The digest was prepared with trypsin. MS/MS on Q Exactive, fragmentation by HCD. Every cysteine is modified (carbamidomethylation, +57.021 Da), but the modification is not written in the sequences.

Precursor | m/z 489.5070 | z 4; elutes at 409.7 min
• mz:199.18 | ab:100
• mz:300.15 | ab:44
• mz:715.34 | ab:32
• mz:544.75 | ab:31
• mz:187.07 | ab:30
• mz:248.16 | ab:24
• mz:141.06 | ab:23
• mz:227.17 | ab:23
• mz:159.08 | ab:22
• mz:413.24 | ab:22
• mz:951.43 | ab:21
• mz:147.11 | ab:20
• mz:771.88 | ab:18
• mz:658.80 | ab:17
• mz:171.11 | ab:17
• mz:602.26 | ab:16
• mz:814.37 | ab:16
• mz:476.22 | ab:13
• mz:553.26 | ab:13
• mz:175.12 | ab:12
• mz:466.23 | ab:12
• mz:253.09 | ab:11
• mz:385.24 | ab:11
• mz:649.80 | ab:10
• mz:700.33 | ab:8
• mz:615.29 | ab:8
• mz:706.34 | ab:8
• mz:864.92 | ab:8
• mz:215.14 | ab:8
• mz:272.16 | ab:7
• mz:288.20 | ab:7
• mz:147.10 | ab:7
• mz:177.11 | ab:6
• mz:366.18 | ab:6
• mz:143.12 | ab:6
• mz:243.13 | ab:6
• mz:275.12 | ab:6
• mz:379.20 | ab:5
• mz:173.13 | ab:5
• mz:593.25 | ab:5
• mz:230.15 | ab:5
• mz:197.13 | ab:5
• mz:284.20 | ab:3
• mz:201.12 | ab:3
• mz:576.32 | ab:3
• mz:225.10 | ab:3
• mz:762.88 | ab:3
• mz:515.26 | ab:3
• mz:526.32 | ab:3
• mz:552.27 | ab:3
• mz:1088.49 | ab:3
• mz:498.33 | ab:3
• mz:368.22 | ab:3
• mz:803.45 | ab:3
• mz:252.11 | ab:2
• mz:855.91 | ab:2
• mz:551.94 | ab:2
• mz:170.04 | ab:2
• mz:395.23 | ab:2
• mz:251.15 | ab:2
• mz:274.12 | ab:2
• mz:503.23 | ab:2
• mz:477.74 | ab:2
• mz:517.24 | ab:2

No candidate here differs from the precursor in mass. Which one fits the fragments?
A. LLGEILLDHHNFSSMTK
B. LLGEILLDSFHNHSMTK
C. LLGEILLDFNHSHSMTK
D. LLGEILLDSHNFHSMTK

Best fit: A
b and y ions that find a matching peak: 20 for A, 15 for B, 15 for C and 15 for D.

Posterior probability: 99%
Ions assigned: internal LG-CO 143.12, y1+ 147.11, internal GE-CO 159.08, internal LG 171.11, internal GE 187.07, a2+ 199.18, internal EI-CO 215.14, internal DH-CO 225.10, b2+ 227.17, y2-H2O+ 230.15, internal EI 243.13, y2+ 248.16, internal HN 252.11, internal DH 253.09, internal HH 275.12, b3+ 284.20, internal LGE 300.15, internal LDH 366.18, y3+ 379.20, a4+ 385.24, b4-H2O+ 395.23, b4+ 413.24, y4+ 466.23, y8++ 476.22, a5+ 498.33, internal LDHH 503.23, b5+ 526.32, y9++ 544.75, y5+ 553.26, y10-H2O++ 593.25, y10++ 602.26, y11-H2O++ 649.80, y11++ 658.80, y6+ 700.33, y12-H2O++ 706.34, y12++ 715.34, y13-H2O++ 762.88, y13++ 771.88, y7+ 814.37, y15-H2O++ 855.91, y15++ 864.92, y8+ 951.43, y9+ 1088.49